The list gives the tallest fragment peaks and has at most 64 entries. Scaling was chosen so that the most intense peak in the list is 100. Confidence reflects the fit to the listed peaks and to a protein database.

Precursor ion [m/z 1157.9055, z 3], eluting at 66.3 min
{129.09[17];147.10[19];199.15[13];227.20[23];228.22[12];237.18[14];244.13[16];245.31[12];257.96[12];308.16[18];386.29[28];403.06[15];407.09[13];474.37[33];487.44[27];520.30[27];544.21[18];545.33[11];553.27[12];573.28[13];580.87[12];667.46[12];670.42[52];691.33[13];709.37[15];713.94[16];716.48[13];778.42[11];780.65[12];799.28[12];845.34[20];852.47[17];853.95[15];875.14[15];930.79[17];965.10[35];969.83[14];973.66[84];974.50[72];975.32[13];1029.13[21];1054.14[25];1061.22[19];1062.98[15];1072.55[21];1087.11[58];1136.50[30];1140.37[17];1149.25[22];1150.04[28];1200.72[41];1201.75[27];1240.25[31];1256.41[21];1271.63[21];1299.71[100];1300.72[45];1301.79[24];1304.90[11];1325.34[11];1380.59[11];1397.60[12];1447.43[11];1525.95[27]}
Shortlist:
1. VAHVLPVEQVQVPEPESSELEM(+15.99)DDQPVAQQK: near certain, 99%
Elemental formula: C149H239N39O54S
Share of listed intensity explained: 52%
Cleavages seen: 17 of 30
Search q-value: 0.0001
Organism: Xenopus laevis
Measured neutral mass: 3470.695 Da
Order taken from the database: V1-H3, P6-V7, P13-E14, P15-E19, L20-E21, M22-Q25
Annotated peaks:
- y1-H2O, 129.09
- y1, 147.10
- b3, 308.16
- y3-NH3, 386.29
- y3, 403.06
- b4, 407.09
- y4, 474.37
- b9 2+, 487.44
- b5, 520.30
- y5, 573.28
- y6, 670.42
- y12 2+, 709.37
- b7, 716.48
- b8, 845.34
- y17-H2O 2+, 965.10
- b9, 973.66
- b10, 1072.55
- y19 2+, 1087.11
- y20 2+, 1136.50
- b21 2+, 1149.25
- b11 or y21 2+, 1200.72
- b12, 1299.71
- b12 13C, 1300.72
- b14, 1525.95

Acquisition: Sample species: Xenopus laevis. Conditions of this sample: material: egg extract; extract: biotinylated H3.3 N-terminal tail peptide pull-down, streptavidin beads. Peptides were produced with trypsin as the protease. Instrument used: Orbitrap Fusion. Fragmentation used: HCD. Fragments were measured at unit resolution, so match them within 0.5 m/z.